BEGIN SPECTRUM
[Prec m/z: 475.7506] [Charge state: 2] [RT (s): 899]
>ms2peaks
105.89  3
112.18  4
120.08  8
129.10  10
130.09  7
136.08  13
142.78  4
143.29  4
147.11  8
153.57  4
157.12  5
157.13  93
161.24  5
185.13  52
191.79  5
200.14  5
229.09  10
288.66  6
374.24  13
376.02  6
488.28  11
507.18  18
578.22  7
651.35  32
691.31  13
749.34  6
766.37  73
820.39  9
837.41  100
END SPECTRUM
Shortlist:
* IADYNNIK, probability 99%
Mods: none
Theoretical neutral mass: 949.4869 Da
Bond coverage: 7 of 7
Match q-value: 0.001
Measured neutral mass: 949.487 Da
Labelled peaks: 147.11 = y1; 374.24 = y3; 488.28 = y4; 651.35 = y5; 766.37 = y6; 837.41 = y7; 185.13 = b2; 691.31 = b6; 129.10 = y1-H2O; 130.09 = y1-NH3; 749.34 = y6-NH3; 157.13 = a2; 229.09 = NN internal; 507.18 = DYNN internal; 136.08 = immonium Y

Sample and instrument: Species: Xenopus laevis. Sample conditions: material: egg extract replicating chromatin; fraction: band 06. Enzyme: trypsin. Instrument of acquisition: Orbitrap Fusion Lumos.